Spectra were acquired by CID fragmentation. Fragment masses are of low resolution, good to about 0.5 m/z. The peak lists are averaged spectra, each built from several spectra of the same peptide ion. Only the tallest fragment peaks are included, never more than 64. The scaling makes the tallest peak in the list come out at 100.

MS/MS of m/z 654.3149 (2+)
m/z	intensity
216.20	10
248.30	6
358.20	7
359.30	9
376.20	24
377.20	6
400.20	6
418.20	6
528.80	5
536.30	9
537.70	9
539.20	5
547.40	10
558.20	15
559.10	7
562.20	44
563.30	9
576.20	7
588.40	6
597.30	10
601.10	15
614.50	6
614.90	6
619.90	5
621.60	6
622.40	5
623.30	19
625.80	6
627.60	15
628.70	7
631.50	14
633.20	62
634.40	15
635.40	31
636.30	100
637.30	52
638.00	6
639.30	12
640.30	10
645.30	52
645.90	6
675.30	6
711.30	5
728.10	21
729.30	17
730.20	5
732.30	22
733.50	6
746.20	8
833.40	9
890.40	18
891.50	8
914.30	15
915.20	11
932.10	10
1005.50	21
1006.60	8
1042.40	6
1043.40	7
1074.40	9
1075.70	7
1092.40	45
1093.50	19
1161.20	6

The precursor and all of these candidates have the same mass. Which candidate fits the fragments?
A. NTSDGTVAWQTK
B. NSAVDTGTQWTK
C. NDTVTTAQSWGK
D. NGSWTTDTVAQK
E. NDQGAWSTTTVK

NTSDGTVAWQTK, choice A.

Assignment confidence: 99%
Interpreted peaks: 376.20 is y(3) | 562.20 is y(4) | 633.20 is y(5) | 732.30 is y(6) | 833.40 is y(7) | 890.40 is y(8) | 1005.50 is y(9) | 1092.40 is y(10) | 597.30 is y(11)^2 | 216.20 is b(2) | 418.20 is b(4) | 576.20 is b(6) | 675.30 is b(7) | 746.20 is b(8) | 1074.40 is y(10)-18 | 537.70 is y(10)-18^2 | 400.20 is b(4)-18 | 558.20 is b(6)-18 | 914.30 is b(9)-18 | 1042.40 is b(10)-18 | 1043.40 is b(10)-17 | 645.30 is precursor-18^2 | 377.20 is y(3) isotope | 563.30 is y(4) isotope | 891.50 is y(8) isotope | 915.20 is b(9)-18 isotope | 1006.60 is y(9) isotope | 1093.50 is y(10) isotope